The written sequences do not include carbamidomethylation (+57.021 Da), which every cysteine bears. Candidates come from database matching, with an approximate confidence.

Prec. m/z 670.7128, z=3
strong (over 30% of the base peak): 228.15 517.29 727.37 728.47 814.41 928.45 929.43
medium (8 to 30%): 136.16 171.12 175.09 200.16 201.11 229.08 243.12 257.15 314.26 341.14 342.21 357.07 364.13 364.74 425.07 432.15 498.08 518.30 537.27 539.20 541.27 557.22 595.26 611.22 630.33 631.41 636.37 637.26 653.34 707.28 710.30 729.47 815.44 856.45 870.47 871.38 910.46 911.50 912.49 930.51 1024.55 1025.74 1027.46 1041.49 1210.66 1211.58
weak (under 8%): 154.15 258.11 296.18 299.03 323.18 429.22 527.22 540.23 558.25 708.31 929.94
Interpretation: INIESLLDALNSPLGSVVR, 0.99
Mods: none | Precursor error: +0.4 ppm | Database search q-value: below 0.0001 | Source protein: Pentapeptide repeat (Tery_0271, Q119S0) | Position in protein: 51-69 | Organism: Trichodesmium erythraeum | Precursor neutral mass: 2009.117 Da | Residues whose order the peaks leave open: I1-N2, E4-S5, L6-A9, G15-V18
Fragment matches: 175.09 (y1), 200.16 (a2), 228.15 (b2), 323.18 (b3-18), 341.14 (b3), 364.13 (y7^2), 517.29 (y5), 518.30 (y5+i), 539.20 (b5-18), 557.22 (b5), 630.33 (y6), 653.34 (b6-17), 727.37 (y7), 814.41 (y8), 815.44 (y8+i), 870.47 (a8), 928.45 (y9), 1024.55 (y10-17), 1041.49 (y10)

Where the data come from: Species sampled: Trichodesmium erythraeum IMS101. Experimental condition: strain: IMS101. The protease here was trypsin. The mass spectrometer used for acquisition was Orbitrap Fusion. Fragment tolerance: 0.5 m/z.